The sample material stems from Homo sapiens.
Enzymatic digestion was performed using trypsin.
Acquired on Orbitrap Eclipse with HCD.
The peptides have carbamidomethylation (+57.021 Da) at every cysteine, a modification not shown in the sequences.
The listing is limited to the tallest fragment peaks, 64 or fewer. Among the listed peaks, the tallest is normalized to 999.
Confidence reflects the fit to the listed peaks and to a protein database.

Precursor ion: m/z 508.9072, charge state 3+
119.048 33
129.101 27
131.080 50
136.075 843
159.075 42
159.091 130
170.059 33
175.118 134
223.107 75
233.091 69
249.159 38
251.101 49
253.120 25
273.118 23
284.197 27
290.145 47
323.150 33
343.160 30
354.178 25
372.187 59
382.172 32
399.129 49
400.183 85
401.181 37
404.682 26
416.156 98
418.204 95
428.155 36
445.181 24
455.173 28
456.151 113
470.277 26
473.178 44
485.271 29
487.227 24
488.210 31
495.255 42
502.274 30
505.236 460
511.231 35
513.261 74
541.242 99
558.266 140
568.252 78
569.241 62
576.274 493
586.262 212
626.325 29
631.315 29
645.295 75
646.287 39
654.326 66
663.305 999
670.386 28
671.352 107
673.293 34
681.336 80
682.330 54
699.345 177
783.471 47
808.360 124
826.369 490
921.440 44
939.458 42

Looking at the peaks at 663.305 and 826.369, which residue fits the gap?
The residue mass of tyrosine (Y) is 163.063, which matches the gap of 163.064.

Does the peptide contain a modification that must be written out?
No.

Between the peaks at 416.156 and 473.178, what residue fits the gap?
The gap is 57.022, which matches glycine (G), residue mass 57.021.

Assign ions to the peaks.
mz,ion
175.12,y1
290.15,y2
418.20,y3
505.24,y4
253.12,y4^2
576.27,y5
663.31,y6
826.37,y7
939.46,y8
416.16,b4
473.18,b5
586.26,b6
699.35,b7
273.12,y2-NH3
401.18,y3-NH3
487.23,y4-H2O
488.21,y4-NH3
558.27,y5-H2O
645.30,y6-H2O
323.15,y6-H2O^2
808.36,y7-H2O
404.68,y7-H2O^2
921.44,y8-H2O
568.25,b6-H2O
681.34,b7-H2O
445.18,a5
671.35,a7
131.08,internal SA-CO
159.08,internal SA
223.11,internal YS-CO
233.09,internal YS-H2O
251.10,internal YS
284.20,internal GLL
343.16,internal GDGL
136.08,imm(Y)
159.09,imm(W)

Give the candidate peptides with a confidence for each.
WGGDGLLYSASQDR
Reliability: 0.99

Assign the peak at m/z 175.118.
The identity of the m/z 175.118 peak is y1: the last residue (R), charge 1+.